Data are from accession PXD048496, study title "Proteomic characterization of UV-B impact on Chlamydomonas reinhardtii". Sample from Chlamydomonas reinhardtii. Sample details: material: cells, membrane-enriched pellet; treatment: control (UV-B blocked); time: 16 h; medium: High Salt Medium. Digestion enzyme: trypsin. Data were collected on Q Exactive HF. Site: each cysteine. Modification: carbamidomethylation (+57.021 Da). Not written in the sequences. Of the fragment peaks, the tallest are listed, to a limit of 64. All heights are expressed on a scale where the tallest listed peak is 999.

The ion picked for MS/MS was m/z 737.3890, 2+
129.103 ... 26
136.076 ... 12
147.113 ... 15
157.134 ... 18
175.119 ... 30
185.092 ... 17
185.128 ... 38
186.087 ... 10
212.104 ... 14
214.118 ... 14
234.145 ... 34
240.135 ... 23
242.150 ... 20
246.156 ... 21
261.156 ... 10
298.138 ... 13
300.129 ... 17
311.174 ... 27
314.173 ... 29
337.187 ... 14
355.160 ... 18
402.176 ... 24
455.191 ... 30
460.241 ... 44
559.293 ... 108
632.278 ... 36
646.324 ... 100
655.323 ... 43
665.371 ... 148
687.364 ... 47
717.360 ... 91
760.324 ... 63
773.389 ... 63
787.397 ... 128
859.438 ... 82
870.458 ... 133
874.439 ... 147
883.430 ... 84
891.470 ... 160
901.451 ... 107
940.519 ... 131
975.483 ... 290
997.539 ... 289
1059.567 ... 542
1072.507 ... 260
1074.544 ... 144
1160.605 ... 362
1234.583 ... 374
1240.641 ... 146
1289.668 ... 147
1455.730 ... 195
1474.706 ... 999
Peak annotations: [(147.113, "y1"), (234.145, "y2"), (460.241, "y4"), (940.519, "y8"), (997.539, "y9"), (1160.605, "y10"), (1289.668, "y11"), (185.128, "b2"), (314.173, "b3"), (901.451, "b8"), (1240.641, "b11"), (129.103, "y1-H2O"), (883.430, "b8-H2O"), (655.323, "b12-H2O 2+"), (157.134, "a2"), (136.076, "immonium Y")]
Sequences that fit:
1) LAEYGPNRLPESK (99%)
Modified residues: none
Chemical formula: C65H104N18O21
Backbone bonds with an ion: 8 of 12
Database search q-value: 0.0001
Protein's organism: Chlamydomonas reinhardtii
Order not shown by the fragments: L1-A2, P6-R8, P10-E11
Further peaks fit a co-eluting peptide: LQCVTSAVAENQR (2+, m/z 738.37): y1 175.119, b2 242.150, b8 859.438, y8 874.439, y9 975.483, y11 1234.583